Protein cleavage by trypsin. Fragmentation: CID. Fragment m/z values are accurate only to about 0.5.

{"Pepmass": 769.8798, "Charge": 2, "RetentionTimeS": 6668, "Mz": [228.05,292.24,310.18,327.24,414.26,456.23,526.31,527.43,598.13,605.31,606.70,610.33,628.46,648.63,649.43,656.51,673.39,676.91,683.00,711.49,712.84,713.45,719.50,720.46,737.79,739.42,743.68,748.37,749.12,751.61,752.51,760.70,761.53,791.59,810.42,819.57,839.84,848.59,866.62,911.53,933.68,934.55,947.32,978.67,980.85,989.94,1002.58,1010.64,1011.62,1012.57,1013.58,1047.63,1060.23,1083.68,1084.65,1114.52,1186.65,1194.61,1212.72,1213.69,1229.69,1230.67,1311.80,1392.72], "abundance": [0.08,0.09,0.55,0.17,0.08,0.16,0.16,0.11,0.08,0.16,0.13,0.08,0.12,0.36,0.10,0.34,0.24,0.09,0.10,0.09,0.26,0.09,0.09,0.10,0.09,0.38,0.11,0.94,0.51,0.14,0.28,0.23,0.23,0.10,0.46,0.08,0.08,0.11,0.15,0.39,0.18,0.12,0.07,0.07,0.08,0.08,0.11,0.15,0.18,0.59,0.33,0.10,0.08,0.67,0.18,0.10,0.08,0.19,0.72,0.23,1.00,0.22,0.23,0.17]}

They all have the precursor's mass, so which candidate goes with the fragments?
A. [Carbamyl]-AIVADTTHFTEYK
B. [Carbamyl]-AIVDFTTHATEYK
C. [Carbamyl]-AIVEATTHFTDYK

Choice C ([Carbamyl]-AIVEATTHFTDYK). Match counts for b and y ions: 10 for A, 12 for B and 21 for C.

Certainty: high
Matched peaks: 310.18 = y2, 526.31 = y4, 673.39 = y5, 810.42 = y6, 911.53 = y7, 1012.57 = y8, 1083.68 = y9, 1212.72 = y10, 1311.80 = y11, 656.51 = y11(2+), 228.05 = b2, 327.24 = b3, 628.46 = b6, 866.62 = b8, 1114.52 = b10, 1229.69 = b11, 1392.72 = b12, 292.24 = y2-H2O, 1194.61 = y10-H2O, 598.13 = y10-H2O(2+), 610.33 = b6-H2O, 711.49 = b7-H2O, 848.59 = b8-H2O, 456.23 = b4 or y7(2+), 1084.65 = y9 M+1, 1213.69 = y10 M+1, 1230.67 = b11 M+1